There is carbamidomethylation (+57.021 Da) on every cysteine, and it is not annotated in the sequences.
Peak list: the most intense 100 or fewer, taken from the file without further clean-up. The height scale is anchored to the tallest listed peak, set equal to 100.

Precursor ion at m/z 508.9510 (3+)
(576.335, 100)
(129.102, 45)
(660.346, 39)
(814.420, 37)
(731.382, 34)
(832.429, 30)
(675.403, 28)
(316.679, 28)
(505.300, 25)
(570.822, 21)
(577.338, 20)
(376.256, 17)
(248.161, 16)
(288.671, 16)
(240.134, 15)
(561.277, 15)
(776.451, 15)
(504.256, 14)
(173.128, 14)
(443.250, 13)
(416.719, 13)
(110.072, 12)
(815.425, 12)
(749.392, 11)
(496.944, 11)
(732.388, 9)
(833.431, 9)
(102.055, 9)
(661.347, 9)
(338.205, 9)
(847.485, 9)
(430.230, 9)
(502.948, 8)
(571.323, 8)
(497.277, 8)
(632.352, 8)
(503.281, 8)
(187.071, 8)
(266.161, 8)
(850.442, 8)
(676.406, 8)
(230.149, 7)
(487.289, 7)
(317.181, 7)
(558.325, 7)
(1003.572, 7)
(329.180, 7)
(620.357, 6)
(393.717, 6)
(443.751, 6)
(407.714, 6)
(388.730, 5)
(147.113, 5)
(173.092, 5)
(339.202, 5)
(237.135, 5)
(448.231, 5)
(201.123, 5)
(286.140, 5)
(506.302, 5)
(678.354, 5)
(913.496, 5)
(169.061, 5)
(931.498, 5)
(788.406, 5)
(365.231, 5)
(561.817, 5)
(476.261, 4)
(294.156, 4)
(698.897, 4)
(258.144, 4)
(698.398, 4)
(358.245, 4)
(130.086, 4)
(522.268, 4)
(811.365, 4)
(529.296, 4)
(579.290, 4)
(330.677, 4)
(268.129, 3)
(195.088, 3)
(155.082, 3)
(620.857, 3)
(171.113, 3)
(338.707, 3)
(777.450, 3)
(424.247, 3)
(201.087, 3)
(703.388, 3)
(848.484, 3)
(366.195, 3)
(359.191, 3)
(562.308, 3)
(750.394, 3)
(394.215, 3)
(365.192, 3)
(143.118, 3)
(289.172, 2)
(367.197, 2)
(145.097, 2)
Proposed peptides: {"EGVVHGVATVAEKTK": "99%"}
Elemental formula: C66H113N19O22 | Bonds covered: 14 of 14 | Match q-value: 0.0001 | Organism: Homo sapiens | Measured neutral mass: 1523.831 Da | Order taken from the database: none
Fragment annotation:
ion	m/z
a1	102.055
Imm-H	110.072
y1-H2O	129.102
y1-NH3	130.086
int. VA-CO	143.118
int. AT-CO	145.097
y1	147.113
int. AT-H2O	155.082
b2-H2O	169.061
int. VA	171.113
int. AT	173.092
int. TV-CO	173.128
b2	187.071
int. HG	195.088
int. AE	201.087
int. TV	201.123
y2-H2O	230.149
int. VH	237.135
y2	248.161
a3	258.144
b3-H2O	268.129
b3	286.140
y5²⁺	288.671
y5²⁺ isotope	289.172
int. VHG	294.156
int. AEK	329.180
b7-H2O²⁺	330.677
y6²⁺	338.205
y6²⁺ isotope	338.707
y3-H2O	358.245
int. EKT	359.191
int. HGVA	365.192
b8-H2O²⁺	366.195
y3	376.256
y7²⁺	388.730
b9-H2O²⁺	416.719
y8²⁺	424.247
int. AEKT	430.230
y4-H2O	487.289
precursor-H2O³⁺	502.948
precursor-H2O³⁺ isotope	503.281
b5-H2O	504.256
y4	505.300
y4 isotope	506.302
b5	522.268
y5-H2O	558.325
b6-H2O	561.277
y11-H2O²⁺	561.817
y11-NH3²⁺	562.308
y11²⁺	570.822
y11²⁺ isotope	571.323
y5	576.335
y5 isotope	577.338
b6	579.290
y12²⁺	620.357
y12²⁺ isotope	620.857
b7-H2O	660.346
b7-H2O isotope	661.347
y6	675.403
y6 isotope	676.406
b7	678.354
y14²⁺	698.398
y14²⁺ isotope	698.897
b8-H2O	731.382
b8-H2O isotope	732.388
b8	749.392
b8 isotope	750.394
y7	776.451
y7 isotope	777.450
b9-H2O	832.429
b9-H2O isotope	833.431
y8	847.485
y8 isotope	848.484
b9	850.442
b10-H2O	931.498
y10	1003.572

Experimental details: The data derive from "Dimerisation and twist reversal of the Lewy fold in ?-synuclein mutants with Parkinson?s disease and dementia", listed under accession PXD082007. Species: Homo sapiens. Sample details: material: brain; extract: sarkosyl-insoluble fraction; method: label-free LC-MS/MS, Q Exactive Plus. Digest: trypsin. Fragmentation by HCD.